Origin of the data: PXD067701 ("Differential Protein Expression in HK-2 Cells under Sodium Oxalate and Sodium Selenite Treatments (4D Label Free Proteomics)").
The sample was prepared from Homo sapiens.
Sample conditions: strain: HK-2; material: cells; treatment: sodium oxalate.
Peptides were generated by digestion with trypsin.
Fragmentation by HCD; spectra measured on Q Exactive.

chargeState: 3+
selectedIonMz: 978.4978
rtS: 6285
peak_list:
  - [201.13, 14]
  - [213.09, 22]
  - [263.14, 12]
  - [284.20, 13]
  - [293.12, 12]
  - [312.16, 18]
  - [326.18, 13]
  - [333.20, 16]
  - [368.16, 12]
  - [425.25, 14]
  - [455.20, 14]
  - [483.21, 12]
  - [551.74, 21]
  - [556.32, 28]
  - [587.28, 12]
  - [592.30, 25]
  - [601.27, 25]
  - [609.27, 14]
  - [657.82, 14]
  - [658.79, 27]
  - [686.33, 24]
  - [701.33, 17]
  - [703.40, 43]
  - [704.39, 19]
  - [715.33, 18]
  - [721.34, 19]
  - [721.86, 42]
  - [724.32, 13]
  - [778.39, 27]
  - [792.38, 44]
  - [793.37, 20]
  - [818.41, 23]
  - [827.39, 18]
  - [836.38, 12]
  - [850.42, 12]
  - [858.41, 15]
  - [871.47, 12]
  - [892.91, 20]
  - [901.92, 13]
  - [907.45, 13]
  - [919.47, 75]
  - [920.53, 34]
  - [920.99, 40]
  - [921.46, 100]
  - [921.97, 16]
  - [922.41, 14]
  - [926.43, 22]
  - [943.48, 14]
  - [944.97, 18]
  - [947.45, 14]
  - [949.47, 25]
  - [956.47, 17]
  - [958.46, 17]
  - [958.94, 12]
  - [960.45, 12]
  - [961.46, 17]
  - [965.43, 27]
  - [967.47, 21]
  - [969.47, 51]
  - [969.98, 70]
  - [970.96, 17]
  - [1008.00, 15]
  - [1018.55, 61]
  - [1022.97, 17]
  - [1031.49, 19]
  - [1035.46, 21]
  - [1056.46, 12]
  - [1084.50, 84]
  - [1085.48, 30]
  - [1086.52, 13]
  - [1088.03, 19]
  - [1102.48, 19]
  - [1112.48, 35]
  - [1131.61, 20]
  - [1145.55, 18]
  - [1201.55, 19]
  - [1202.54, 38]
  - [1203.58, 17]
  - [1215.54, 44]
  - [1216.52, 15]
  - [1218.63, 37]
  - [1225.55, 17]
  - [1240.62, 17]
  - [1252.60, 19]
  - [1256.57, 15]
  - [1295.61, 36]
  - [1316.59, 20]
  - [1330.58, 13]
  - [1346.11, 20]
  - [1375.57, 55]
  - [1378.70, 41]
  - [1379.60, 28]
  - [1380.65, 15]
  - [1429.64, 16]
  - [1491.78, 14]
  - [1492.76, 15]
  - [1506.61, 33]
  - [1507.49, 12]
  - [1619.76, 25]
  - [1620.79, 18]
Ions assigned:
* 919.47 = y8+
* 1018.55 = y9+
* 703.40 = y6+
* 721.86 = b13++
* 1378.70 = y12+
* 1218.63 = y11+
* 556.32 = y5+
* 965.43 = b8+
* 778.39 = b14++
* 949.47 = b17-H2O++
* 601.27 = b10++
* 686.33 = b12++
* 818.41 = y7+
* 213.09 = b2-H2O+
* 551.74 = b9++
* 1131.61 = y10+
* 892.91 = b16-H2O++
* 1201.55 = b10+
* 1102.48 = b9+
* 958.46 = b17++
* 858.41 = b15++
* 1008.00 = b18++
* 1491.78 = y13+
* 455.20 = b4+
* 657.82 = b11++
* 901.92 = b16++
* 483.21 = b8++
* 368.16 = b3+
* 836.38 = b7+
Interpretation: TEHSPFHEHVLGALC(+57.02)SLVTDFPQGVR
Confidence in the match: 0.99
Mods: carbamidomethylation on C15
Molecular formula: C130H197N37O39S
Mass error: +14.5 ppm
Cleavages seen: 17 of 25
Protein match: Hsp70-binding protein 1 (HSPBP1, Q9NZL4)
Species: Homo sapiens
Neutral mass: 2932.472 Da
Order not shown by the fragments: T1-H3, P5-H7, P22-R26